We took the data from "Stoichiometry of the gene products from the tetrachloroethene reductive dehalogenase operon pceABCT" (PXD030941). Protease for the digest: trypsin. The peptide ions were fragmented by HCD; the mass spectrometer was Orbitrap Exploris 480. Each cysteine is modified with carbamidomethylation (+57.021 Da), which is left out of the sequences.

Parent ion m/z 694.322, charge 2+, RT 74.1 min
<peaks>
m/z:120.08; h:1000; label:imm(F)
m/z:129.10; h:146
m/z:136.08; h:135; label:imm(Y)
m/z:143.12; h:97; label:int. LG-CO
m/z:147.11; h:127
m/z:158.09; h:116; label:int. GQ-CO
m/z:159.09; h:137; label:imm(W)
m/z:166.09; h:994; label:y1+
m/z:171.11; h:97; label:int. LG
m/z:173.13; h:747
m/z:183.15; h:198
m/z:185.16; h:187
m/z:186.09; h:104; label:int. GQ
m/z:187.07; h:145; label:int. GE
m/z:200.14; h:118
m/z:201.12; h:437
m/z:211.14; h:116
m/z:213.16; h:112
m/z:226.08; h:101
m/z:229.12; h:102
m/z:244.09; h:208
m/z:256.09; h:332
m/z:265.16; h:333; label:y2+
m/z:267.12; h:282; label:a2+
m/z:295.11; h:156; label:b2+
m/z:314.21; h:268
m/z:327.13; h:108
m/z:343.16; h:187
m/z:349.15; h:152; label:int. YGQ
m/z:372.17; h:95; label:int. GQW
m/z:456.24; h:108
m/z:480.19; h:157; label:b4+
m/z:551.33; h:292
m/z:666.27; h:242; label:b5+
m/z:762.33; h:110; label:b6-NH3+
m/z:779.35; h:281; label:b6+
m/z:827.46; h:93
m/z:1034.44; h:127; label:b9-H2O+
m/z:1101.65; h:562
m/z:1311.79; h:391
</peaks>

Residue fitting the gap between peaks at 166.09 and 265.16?
The residue matching the gap of 99.07 is valine (V), residue mass 99.07.

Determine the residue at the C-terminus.
Phenylalanine, symbol F.

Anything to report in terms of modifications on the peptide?
Negative.

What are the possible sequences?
{"MYGQWLGESAVF": 0.99}

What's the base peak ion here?
m/z: 120.08 | Ion: imm(F) | Description: the immonium ion of phenylalanine

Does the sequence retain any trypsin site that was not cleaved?
No, none.